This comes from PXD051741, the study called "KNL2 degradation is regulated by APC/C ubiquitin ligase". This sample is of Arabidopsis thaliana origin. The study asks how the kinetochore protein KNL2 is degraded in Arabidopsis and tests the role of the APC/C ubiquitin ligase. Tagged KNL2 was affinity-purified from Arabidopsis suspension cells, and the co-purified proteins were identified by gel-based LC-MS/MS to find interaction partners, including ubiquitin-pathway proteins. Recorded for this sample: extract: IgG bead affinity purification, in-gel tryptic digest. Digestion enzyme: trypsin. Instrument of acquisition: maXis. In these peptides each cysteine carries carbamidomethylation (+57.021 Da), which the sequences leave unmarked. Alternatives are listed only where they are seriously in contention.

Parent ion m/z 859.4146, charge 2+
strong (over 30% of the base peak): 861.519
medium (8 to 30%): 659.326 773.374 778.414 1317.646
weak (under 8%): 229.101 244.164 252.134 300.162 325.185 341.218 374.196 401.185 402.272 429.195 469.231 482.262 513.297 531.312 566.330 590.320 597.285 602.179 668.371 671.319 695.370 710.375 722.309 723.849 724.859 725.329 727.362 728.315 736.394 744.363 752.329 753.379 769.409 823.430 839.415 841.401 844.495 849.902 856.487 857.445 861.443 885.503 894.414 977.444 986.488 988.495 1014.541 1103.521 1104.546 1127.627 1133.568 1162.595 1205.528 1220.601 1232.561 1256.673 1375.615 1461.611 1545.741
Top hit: ATPMPSFYQEPQPPK (99%)
Elemental formula: C79H116N18O23S | Precursor mass error: -2.0 ppm | Intensity explained: 31% | Bond coverage: 10 of 14 | Neutral mass: 1716.815 Da | Stretches of unproven order: A1-T2, P3-M4, P11-Q12, P14-K15
What each peak is:
y(2)	244.164
b(3)-18	252.134
y(3)	341.218
b(4)	401.185
y(5)	566.330
y(11)(2+)	659.326
y(6)	695.370
internal-PSFYQE	752.329
y(13)(2+)	773.374
y(7)	823.430
y(8)	986.488
y(9)	1133.568
y(10)	1220.601
y(11)	1317.646
y(13)	1545.741